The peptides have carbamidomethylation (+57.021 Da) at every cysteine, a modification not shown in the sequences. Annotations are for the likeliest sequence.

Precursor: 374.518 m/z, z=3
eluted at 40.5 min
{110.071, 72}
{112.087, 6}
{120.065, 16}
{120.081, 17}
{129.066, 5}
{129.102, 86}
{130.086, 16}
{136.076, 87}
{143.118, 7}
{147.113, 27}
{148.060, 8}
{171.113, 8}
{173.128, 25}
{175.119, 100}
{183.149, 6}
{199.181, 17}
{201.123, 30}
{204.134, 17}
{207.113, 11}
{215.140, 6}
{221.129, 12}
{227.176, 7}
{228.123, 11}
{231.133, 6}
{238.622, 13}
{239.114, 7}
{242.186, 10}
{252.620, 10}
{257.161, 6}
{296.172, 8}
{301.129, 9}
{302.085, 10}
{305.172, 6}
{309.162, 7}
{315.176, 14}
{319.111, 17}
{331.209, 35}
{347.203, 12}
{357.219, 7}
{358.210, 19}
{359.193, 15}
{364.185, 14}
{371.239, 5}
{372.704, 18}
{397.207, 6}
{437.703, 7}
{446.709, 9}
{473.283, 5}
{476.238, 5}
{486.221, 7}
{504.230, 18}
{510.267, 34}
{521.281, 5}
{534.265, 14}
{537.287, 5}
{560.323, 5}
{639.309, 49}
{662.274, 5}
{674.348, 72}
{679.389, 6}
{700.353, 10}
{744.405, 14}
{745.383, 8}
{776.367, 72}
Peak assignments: 175.119 -> y1; 136.076 -> Imm-Y; 110.071 -> Imm-H; 776.367 -> y6; 639.309 -> y5; 510.267 -> y4; 504.230 -> y8-NH3++; 120.081 -> Imm-F; 347.203 -> y3; 171.113 -> a2; 112.087 -> Imm-R-NH3
Leading candidate: PTFHEYTAR
Confidence: near certain, 98%
Modified residues: none; Chemical formula: C51H72N14O15; Cleavages seen: 5 of 8; Precursor neutral mass: 1120.532 Da; Order not shown by the fragments: P1-F3, T7-A8

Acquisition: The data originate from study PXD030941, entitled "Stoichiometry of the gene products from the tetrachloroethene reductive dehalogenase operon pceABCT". The peptides result from digestion with trypsin. Run on Orbitrap Exploris 480.